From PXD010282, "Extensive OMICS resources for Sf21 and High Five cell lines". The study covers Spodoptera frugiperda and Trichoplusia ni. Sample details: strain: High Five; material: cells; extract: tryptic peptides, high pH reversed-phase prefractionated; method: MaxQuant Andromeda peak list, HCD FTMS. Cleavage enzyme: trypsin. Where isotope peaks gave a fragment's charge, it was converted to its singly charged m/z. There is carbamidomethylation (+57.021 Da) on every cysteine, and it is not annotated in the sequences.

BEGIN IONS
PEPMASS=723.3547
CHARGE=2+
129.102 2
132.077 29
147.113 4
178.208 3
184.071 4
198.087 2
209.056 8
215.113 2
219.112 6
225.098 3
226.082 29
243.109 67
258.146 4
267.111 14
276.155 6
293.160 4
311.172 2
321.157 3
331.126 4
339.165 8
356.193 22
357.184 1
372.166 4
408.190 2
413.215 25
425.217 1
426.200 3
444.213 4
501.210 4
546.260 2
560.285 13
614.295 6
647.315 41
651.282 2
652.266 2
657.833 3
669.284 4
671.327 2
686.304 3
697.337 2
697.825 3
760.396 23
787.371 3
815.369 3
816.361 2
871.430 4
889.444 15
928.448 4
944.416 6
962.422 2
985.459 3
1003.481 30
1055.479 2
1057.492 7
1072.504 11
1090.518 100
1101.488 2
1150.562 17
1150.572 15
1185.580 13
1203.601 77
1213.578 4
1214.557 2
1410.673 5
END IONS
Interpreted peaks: y9 (1090.518); y10 (1203.601); b2 (243.109); y5 (647.315); y8 (1003.481); b2-NH3 (226.082); y3 (413.215); y6 (760.396); b3 (356.193); y7 (889.444); int(HE) (267.111); y10-H2O (1185.580); y4 (560.285); y9-H2O (1072.504); b3-NH3 (339.165); y2 (276.155); int(SFH) (372.166); int(LSNE) (444.213); b6-NH3 (669.284); y1 (147.113); y2-H2O (258.146); int(SFHE) (501.210); int(SNE) (331.126); y7-H2O (871.430); b4-NH3 (426.200); b2-H2O (225.098); b6 (686.304); a2 (215.113); y1-H2O (129.102); b4-H2O (425.217)
Peptide: NQLSNEISFHEK
Chance of being right: 99%
Mods: none
Molecular formula: C62H96N18O22
Calculated monoisotopic mass: 1444.6947 Da
Precursor mass error: +0.1 ppm
Share of listed intensity explained: 77%
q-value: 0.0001
Protein match: Regulatory protein zeste (LOC113496584, A0A7E5VTL3)
Position in protein: 371-382
Species: Trichoplusia ni
Stretches of unproven order: N1-Q2